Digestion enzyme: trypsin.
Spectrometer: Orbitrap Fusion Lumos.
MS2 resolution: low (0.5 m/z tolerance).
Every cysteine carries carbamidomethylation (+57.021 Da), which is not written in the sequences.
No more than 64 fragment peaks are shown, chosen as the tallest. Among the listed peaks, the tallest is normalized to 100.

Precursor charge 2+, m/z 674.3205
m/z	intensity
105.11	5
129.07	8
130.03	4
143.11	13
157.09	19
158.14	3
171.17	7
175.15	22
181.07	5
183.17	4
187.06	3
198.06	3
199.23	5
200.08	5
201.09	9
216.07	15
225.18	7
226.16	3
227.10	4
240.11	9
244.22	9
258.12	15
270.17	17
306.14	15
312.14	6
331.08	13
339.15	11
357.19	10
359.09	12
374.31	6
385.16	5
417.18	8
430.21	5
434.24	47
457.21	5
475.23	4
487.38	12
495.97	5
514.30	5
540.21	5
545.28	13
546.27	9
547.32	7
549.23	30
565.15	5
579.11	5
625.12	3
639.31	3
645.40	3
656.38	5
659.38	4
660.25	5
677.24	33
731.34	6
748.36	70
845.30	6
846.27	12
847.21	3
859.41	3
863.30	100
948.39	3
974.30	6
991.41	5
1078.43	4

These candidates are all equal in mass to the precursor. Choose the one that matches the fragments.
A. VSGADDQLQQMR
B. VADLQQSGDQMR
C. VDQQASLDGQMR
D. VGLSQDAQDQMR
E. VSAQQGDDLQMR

D, namely VGLSQDAQDQMR. Matched b and y ions by option: 8 for A, 7 for B, 4 for C, 16 for D and 9 for E.

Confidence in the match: 99%
Ion assignments: 129.07 (a2), 157.09 (b2), 175.15 (y1), 270.17 (b3), 306.14 (y2), 339.15 (b4-H2O), 357.19 (b4), 417.18 (y3-NH3), 434.24 (y3), 457.21 (a5), 487.38 (y8-H2O(2+)), 549.23 (y4), 660.25 (y5-NH3), 677.24 (y5), 731.34 (y6-NH3), 748.36 (y6), 845.30 (y7-H2O), 846.27 (y7-NH3), 847.21 (y7-NH3 iso1), 863.30 (y7), 974.30 (y8-NH3), 991.41 (y8), 1078.43 (y9)